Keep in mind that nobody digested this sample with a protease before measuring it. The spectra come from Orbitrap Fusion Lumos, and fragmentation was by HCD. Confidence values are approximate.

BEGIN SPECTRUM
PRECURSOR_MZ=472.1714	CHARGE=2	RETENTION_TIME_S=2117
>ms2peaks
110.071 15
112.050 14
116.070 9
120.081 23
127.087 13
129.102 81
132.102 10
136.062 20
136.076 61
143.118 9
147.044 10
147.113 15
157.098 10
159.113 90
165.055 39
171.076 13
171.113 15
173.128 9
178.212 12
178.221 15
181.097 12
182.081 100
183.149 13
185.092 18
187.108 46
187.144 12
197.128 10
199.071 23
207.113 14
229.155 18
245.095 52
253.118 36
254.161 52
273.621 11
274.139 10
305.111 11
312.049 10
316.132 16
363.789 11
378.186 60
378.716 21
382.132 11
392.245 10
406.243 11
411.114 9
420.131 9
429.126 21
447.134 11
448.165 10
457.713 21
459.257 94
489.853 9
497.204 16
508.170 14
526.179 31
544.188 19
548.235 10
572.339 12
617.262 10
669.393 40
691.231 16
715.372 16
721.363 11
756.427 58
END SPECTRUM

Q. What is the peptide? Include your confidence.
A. ESDDPM[Oxidation]AY (prob. 0.98)

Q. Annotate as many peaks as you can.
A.
m/z 136.08: Imm-Y
m/z 182.08: y1
m/z 199.07: b2-H2O
m/z 253.12: y2
m/z 316.13: internal PM[Oxidation]A
m/z 429.13: b4-H2O
m/z 447.13: b4
m/z 497.20: y4
m/z 526.18: b5-H2O
m/z 544.19: b5
m/z 548.24: y5-CH4SO
m/z 691.23: b6

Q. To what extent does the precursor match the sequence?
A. Taking 472.1711 as the calculated m/z, the error equals +0.6 ppm.

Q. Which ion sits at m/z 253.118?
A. The peak at m/z 253.118 belongs to y2, i.e. the last 2 residues (AY), charge 1+.

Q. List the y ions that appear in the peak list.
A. y1, y2 and y4.